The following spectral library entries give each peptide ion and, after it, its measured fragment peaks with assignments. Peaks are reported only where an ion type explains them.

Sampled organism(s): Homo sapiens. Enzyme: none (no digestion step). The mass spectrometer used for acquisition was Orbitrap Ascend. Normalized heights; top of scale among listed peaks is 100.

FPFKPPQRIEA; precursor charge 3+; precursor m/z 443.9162
mz=120.081 int=32 "immonium F"
mz=217.134 int=14 "a2"
mz=245.129 int=4 "b2"
mz=276.171 int=6 "internal FK"
mz=373.224 int=3 "internal PFK"
mz=616.345 int=1 "y5"
mz=713.395 int=12 "y6"
mz=721.402 int=2 "internal PPQRIE"
mz=793.424 int=1 "y7-17"
mz=810.447 int=100 "y7"
mz=938.548 int=16 "y8"
mz=1085.610 int=7 "y9"
mz=1182.667 int=82 "y10"
ID confidence: very high, 99%

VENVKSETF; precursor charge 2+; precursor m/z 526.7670
mz=120.081 int=34 "immonium F"
mz=166.087 int=27 "y1"
mz=201.124 int=70 "a2"
mz=203.103 int=15 "internal ET-28"
mz=217.082 int=12 "internal SE"
mz=229.118 int=37 "b2"
mz=231.098 int=15 "internal ET"
mz=267.134 int=17 "y2"
mz=343.162 int=14 "b3"
mz=611.303 int=26 "y5"
mz=710.373 int=15 "y6"
mz=806.402 int=8 "y7-18"
mz=824.416 int=100 "y7"
mz=887.447 int=15 "b8"
mz=953.454 int=22 "y8"
ID confidence: very high, 99%